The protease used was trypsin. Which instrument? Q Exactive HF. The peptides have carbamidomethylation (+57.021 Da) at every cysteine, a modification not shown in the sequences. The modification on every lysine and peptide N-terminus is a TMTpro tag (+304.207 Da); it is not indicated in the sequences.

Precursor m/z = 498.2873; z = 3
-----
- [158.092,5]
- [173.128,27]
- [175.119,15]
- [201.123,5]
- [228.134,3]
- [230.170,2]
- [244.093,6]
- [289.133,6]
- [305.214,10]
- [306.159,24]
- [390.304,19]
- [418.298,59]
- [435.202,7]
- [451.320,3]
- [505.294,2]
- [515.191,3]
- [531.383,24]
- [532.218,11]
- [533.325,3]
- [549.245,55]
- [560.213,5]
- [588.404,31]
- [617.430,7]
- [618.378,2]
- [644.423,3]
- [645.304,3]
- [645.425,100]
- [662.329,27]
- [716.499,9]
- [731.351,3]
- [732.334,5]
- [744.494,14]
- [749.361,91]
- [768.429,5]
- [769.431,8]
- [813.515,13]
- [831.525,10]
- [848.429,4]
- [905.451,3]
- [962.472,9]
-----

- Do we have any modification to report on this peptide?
  No, there is none to report.

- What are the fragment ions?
  158.092: y1-NH3, 173.128: int(SL-CO), 175.119: y1, 201.123: int(SL), 228.134: int(LN), 244.093: int(NE), 289.133: y2-NH3, 305.214: whole tag, 306.159: y2, 390.304: a1, 418.298: b1, 435.202: y3, 531.383: b2, 532.218: y4-NH3, 549.245: y4, 588.404: b3, 617.430: a4, 645.304: y5-NH3, 645.425: b4, 662.329: y5, 716.499: a5, 731.351: y6-H2O, 732.334: y6-NH3, 744.494: b5, 749.361: y6, 813.515: b6-H2O, 831.525: b6, 848.429: y7, 905.451: y8, 962.472: y9

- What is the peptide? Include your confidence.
  ILGGVSLNEMR 0.99

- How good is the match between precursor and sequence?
  Theory gives m/z 498.2874; the error is then -0.2 ppm.